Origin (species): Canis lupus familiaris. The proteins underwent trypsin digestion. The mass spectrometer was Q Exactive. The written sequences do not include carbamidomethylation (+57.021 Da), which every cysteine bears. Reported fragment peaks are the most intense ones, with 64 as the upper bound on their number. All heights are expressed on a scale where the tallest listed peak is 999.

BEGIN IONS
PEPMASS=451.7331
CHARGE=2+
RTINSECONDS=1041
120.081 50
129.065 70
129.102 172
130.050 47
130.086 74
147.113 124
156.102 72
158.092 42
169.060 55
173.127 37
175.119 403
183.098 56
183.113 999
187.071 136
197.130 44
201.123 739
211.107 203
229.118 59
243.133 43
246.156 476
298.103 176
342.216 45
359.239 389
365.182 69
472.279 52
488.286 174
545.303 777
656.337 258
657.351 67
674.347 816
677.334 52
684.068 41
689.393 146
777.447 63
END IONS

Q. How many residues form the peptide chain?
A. Residues: 8.

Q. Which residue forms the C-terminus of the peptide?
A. Arginine [R].

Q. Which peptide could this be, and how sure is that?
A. EVEGELAR
Chance of being right: 0.99

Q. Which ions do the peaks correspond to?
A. y1-NH3 = 158.09, internal-EG-H2O = 169.06, y1 = 175.12, internal-EG = 187.07, a2 = 201.12, b2-H2O = 211.11, b2 = 229.12, internal-EL = 243.13, y2 = 246.16, y3-NH3 = 342.22, y3 = 359.24, y4 = 488.29, y5 = 545.30, y6-H2O = 656.34, y6 = 674.35

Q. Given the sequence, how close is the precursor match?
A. By calculation the m/z is 451.7325, which means an error of +1.3 ppm.